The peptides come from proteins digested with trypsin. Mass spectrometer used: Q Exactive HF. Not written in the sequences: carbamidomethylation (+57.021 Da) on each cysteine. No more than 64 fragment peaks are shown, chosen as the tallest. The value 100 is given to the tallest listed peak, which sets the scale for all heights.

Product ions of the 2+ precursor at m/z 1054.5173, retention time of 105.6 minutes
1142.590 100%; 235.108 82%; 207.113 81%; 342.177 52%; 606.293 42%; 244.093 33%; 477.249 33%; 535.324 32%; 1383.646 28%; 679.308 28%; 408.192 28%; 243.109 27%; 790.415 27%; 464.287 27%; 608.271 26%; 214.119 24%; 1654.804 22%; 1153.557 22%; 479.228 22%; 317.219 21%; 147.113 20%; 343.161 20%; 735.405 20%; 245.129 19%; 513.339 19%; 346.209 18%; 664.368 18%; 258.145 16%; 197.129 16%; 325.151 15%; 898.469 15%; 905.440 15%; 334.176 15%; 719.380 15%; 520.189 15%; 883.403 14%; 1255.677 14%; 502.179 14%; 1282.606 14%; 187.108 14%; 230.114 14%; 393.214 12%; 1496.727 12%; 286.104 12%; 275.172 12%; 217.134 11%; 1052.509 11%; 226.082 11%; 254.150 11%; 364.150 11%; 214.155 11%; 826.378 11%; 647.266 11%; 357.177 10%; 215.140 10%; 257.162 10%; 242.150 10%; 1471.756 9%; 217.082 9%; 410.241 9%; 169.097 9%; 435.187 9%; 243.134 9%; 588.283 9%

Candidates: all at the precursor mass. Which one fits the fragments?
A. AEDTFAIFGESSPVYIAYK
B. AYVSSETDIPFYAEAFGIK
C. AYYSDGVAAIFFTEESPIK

Choice B (AYVSSETDIPFYAEAFGIK).

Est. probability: 0.99
Identified fragments:
mz,ion
147.113,y1
207.113,a2
235.108,b2
317.219,y3
334.176,b3
364.150,internal YAE
408.192,internal PFY
435.187,internal YAEA
464.287,y4
479.228,internal PFYA
535.324,y5
608.271,internal PFYAE
664.368,y6
679.308,internal PFYAEA
735.405,y7
898.469,y8
1142.590,y10
1255.677,y11
1471.756,y13
Another precursor seems to contribute: VNQIGTLTETFDAIEMAQK (2+), giving b2 214.119, y2 275.172, b3 342.177, y3 346.209, y4 477.249, y5 606.293, y6 719.380, y7 790.415, y8 905.440, y9 1052.509, y10 1153.557, y11 1282.606, y12 1383.646, y13 1496.727, y15 1654.804